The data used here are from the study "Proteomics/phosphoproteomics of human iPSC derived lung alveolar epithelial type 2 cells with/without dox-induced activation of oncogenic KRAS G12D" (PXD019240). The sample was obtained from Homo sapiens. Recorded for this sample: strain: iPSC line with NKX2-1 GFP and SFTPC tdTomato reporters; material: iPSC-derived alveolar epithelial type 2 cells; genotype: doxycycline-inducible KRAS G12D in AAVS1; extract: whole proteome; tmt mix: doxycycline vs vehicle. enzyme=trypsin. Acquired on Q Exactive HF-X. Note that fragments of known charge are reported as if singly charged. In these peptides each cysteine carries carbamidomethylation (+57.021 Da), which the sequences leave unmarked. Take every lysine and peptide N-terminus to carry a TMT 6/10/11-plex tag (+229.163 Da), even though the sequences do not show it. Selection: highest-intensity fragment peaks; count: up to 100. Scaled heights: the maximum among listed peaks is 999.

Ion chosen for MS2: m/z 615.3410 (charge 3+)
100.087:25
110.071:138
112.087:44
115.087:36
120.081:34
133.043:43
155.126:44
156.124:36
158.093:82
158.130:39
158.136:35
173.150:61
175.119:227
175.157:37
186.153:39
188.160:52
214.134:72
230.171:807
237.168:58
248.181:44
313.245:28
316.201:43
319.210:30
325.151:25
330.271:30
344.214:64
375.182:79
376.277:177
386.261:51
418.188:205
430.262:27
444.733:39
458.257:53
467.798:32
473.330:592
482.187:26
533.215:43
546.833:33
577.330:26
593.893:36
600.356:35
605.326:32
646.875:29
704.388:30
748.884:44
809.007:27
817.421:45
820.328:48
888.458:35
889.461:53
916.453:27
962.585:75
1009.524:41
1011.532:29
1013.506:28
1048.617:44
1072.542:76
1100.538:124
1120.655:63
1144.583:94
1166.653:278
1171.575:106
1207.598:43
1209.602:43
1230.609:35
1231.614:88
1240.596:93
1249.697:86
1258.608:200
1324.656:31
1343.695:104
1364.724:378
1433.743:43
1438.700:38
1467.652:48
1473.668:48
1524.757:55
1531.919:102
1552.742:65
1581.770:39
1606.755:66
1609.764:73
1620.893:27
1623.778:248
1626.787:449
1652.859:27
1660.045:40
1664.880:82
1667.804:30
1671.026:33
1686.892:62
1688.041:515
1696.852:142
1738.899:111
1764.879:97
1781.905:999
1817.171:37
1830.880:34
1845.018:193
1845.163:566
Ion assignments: y1+ = 376.28, y2+ = 473.33, y2++ = 237.17, b6+ = 916.45, b7+ = 1013.51, b8+ = 1100.54, b9+ = 1171.58, b10+ = 1258.61, b10-H2O+ = 1240.60, a6+ = 888.46, a8+ = 1072.54, a10+ = 1230.61, imm R-NH3 = 112.09, imm C(cam) = 133.04, whole tag = 230.17
Candidate: DRPSCAPSASIPK
Assignment confidence: 90%
Modified residues: only the fixed ones
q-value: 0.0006
Protein: PWWP domain-containing protein 2B (PWWP2B, Q6NUJ5)
Position in protein: 303-315
Residues whose order the peaks leave open: D1-A6